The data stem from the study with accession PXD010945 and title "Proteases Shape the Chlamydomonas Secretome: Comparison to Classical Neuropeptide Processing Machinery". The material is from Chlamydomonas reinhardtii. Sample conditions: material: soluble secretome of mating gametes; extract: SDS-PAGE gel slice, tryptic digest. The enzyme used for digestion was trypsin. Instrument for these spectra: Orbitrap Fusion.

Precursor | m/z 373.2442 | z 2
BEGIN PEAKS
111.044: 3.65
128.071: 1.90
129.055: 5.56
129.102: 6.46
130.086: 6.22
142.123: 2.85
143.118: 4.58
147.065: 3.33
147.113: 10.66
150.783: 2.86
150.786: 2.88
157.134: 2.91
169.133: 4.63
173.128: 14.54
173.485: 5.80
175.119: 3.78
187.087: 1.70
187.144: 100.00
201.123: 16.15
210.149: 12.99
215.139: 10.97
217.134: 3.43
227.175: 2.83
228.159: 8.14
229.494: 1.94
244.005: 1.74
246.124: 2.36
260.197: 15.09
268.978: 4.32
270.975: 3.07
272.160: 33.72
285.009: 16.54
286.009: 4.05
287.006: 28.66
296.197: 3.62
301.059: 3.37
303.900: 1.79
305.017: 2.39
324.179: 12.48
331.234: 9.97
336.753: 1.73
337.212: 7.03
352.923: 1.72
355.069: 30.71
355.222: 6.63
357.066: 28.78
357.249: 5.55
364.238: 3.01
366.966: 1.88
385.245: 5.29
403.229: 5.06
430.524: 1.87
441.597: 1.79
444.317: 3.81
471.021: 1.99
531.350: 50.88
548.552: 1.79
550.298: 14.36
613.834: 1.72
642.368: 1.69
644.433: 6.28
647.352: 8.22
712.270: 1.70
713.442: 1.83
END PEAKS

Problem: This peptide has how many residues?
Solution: 7 residues in total.

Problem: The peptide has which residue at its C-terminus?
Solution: The residue is lysine (K).

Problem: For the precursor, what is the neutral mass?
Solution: Evaluating 2 × (m/z − 1.00728) gives 744.474 Da.

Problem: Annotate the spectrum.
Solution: 147.113 y1, 260.197 y2, 331.234 y3, 444.317 y4, 531.350 y5, 644.433 y6, 215.139 b2, 129.102 y1-H2O, 130.086 y1-NH3, 187.144 a2, 364.238 precursor-H2O^2, 272.160 SLA internal, 385.245 LSLA internal

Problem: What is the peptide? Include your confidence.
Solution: {"TLSLAIK": "99%"}

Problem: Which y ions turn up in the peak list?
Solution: y1, y2, y3, y4, y5 and y6.

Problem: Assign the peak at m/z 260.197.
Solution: m/z 260.197 is assigned as y2, that is, the last 2 residues (IK), charge 1+.

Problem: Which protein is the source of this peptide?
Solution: Uncharacterized protein (CHLRE_13g567450v5, A8HRZ0), residues 92 to 98.